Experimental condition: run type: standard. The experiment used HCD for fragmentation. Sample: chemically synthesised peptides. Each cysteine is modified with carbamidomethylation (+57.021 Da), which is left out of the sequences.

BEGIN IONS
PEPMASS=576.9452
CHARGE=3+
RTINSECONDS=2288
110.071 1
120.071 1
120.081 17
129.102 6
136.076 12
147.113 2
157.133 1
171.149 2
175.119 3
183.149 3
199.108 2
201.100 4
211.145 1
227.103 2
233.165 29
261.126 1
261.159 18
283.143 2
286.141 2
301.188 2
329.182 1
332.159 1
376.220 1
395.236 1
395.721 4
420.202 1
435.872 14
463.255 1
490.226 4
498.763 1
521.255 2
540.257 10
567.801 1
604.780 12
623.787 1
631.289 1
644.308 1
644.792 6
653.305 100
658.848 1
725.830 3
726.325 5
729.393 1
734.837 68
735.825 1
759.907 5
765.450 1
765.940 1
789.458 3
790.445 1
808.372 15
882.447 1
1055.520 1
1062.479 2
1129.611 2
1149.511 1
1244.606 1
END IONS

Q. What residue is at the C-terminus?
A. R, arginine.

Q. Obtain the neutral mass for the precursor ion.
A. 1727.814 Da, from (m/z − 1.00728) × 3.

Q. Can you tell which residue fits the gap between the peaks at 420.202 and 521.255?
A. It works out to 101.053, which fits threonine (T) (residue mass 101.048).

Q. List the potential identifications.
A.
- LFYPECEIRTMGGR 0.99

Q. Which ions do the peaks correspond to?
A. 175.119: y1, 420.202: y4, 521.255: y5, 261.126: y5++, 395.721: y7++, 540.257: y9++, 604.780: y10++, 653.305: y11++, 435.872: y11+++, 734.837: y12++, 490.226: y12+++, 808.372: y13++, 261.159: b2, 1062.479: y9-NH3, 644.792: y11-NH3++, 725.830: y12-H2O++, 726.325: y12-NH3++, 233.165: a2, 199.108: PE-CO internal, 227.103: PE internal, 120.081: Imm-F, 136.076: Imm-Y